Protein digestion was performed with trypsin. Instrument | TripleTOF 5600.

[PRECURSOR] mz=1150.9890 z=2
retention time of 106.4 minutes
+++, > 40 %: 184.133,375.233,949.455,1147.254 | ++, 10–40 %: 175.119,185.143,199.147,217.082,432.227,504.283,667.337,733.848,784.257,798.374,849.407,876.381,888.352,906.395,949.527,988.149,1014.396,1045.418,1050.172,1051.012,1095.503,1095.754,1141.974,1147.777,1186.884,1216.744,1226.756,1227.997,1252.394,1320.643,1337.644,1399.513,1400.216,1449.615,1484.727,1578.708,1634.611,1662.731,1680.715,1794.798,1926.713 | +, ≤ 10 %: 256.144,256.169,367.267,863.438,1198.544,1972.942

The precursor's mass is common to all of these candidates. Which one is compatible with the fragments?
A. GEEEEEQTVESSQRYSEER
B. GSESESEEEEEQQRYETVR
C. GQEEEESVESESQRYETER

It's B: GSESESEEEEEQQRYETVR. In terms of matched b and y ions, the counts are 1 for A, 11 for B and 2 for C.

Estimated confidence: almost certain
Explained peaks:
375.233  y3+
1141.974  precursor-H2O++
906.395  y14++
667.337  y5+
175.119  y1+
1014.396  b17++
504.283  y4+
733.848  y11++
1926.713  b16+
798.374  y12++
1320.643  y10-NH3+
1337.644  y10+
1578.708  y12-NH3+
1634.611  b14+
1794.798  y14-NH3+